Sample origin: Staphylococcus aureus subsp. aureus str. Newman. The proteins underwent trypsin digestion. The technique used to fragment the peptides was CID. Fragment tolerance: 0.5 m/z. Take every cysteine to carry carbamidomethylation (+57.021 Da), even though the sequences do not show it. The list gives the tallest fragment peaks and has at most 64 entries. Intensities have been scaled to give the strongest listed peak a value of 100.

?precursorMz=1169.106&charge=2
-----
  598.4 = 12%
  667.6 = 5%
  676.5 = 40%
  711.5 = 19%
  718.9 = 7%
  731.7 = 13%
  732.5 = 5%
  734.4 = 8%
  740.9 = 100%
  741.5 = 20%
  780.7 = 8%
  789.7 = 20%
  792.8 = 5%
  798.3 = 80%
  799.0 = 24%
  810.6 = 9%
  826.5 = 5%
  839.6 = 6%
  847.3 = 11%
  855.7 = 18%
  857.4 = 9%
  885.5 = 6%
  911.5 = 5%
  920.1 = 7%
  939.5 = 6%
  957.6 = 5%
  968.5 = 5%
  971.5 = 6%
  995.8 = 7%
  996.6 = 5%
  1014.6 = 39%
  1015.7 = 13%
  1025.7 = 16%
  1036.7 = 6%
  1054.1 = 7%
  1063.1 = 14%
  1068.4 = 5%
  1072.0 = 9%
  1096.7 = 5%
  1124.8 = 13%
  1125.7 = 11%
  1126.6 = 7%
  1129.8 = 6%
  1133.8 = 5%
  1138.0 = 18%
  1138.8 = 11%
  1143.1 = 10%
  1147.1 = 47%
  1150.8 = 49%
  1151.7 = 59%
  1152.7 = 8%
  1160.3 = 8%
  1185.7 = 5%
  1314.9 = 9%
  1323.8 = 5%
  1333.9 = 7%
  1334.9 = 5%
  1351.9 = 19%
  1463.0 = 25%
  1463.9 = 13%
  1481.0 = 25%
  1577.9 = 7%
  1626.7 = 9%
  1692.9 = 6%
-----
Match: LVGQTQDDEGNR[Label:13C(6)15N(4)]GFVLTLQAR[Label:13C(6)15N(4)]
Posterior probability: 99%
Also possible: none
Chemical formula: C86[13C]12H161N23[15N]8O34
Theoretical neutral mass: 2336.1988 Da
Share of listed intensity explained: 48%
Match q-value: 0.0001
Organism: Staphylococcus aureus
What each peak is: 598.4 y5, 676.5 y12++, 711.5 y6, 740.9 y13++, 798.3 y14++, 810.6 y7, 857.4 b8, 920.1 y16++, 939.5 y8-H2O, 957.6 y8, 968.5 b9-H2O, 1014.6 y9, 1015.7 y9 iso1, 1025.7 y18-H2O++, 1054.1 y19-H2O++, 1063.1 y19++, 1160.3 prec-H2O++, 1323.8 b12, 1333.9 y12-H2O, 1334.9 y12-H2O iso1, 1351.9 y12, 1481.0 y13, 1577.9 y14-H2O, 1626.7 b15, 1692.9 y15-H2O